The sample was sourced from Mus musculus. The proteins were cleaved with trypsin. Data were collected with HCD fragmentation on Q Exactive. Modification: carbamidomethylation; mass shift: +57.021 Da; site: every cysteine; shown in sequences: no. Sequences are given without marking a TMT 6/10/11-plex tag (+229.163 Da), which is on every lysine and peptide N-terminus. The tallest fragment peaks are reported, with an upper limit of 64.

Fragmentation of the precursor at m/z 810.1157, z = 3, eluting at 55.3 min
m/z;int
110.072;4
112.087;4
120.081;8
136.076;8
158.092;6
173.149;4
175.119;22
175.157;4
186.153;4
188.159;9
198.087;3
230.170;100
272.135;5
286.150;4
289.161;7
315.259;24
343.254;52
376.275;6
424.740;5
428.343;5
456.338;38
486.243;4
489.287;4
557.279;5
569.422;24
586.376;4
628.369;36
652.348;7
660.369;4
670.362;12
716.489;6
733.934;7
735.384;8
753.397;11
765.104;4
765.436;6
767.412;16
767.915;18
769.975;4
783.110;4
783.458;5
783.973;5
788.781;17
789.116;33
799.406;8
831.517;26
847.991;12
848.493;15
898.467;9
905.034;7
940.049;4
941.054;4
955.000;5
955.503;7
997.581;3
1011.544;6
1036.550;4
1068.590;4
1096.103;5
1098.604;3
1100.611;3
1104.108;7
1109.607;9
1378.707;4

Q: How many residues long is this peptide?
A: Residue count: 16.

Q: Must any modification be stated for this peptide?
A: Yes. Mods: oxidation on M14.

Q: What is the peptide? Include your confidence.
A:
1. LLLFDYDKVELANM(ox)NR (prob. 99%)

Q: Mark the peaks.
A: {"175.119": "y1", "289.161": "y2", "660.369": "y9++", "799.406": "y11++", "343.254": "b1", "456.338": "b2", "569.422": "b3", "716.489": "b4", "831.517": "b5", "1109.607": "b7", "733.934": "b8++", "847.991": "b10++", "940.049": "b12++", "158.092": "y1-NH3", "272.135": "y2-NH3", "486.243": "y4-CH4SO", "557.279": "y5-CH4SO", "670.362": "y6-CH4SO", "898.467": "y8-CH4SO", "628.369": "y9-CH4SO++", "767.412": "y11-CH4SO++", "315.259": "a1", "428.343": "a2", "788.781": "precursor-CH4SO+++", "586.376": "KVE internal", "112.087": "imm(R-NH3)", "120.081": "imm(F)", "136.076": "imm(Y)", "230.170": "intact tag", "767.915": "y11-CH4SO++ isotope", "789.116": "precursor-CH4SO+++ isotope", "848.493": "b10++ isotope"}

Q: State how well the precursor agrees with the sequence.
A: The expected m/z is 810.1152, making the error +0.6 ppm.

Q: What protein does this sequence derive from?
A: Ubiquitin-like modifier-activating enzyme 5 (Uba5, Q8VE47), residues 98 to 113.

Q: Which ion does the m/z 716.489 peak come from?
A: The signal at m/z 716.489 is annotated b4: the first 4 residues (LLLF), charge 1+.